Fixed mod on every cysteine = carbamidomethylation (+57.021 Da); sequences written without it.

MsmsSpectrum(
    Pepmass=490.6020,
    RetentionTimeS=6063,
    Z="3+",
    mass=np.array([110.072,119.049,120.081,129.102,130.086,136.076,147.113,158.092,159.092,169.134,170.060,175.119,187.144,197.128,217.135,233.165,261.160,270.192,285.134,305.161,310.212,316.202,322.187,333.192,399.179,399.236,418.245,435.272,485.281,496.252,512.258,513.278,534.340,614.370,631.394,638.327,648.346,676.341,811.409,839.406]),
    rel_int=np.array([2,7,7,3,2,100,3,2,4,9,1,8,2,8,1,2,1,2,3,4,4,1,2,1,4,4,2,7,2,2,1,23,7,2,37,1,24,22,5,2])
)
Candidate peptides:
- RLENYYPVLFR	high
Modified residues: none; Formula: C70H104N18O17; Calculated mass: 1468.7827 Da; Backbone bonds with an ion: 9 of 10; Neutral mass: 1468.784 Da
Interpreted peaks: imm Y at 136.076; y5 at 631.394; b10^2+ at 648.346; b4 at 513.278; b5 at 676.341; internal-PV-CO at 169.134; internal-PV at 197.128; y1 at 175.119; imm F at 120.081; y3 at 435.272; y4 at 534.340; a6 at 811.409; internal-PVL at 310.212; y2-NH3 at 305.161; b3 at 399.236; y5-NH3 at 614.370; y2 at 322.187; a4 at 485.281; internal-LF-CO at 233.165; b6 at 839.406; y3-NH3 at 418.245; b4-NH3 at 496.252; y1-NH3 at 158.092; b2 at 270.192; internal-LF at 261.160; y5^2+ at 316.202

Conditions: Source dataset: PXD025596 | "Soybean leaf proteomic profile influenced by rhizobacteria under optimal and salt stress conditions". Biological source: Glycine max. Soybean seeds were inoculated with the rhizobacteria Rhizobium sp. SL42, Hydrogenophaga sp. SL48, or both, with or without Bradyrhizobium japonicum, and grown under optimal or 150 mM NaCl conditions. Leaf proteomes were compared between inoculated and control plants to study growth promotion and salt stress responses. The sample: material: leaf; setting: growth chamber, vermiculite; time: 28 days after planting. The sample was digested using trypsin. The measurements were made on Q Exactive HF.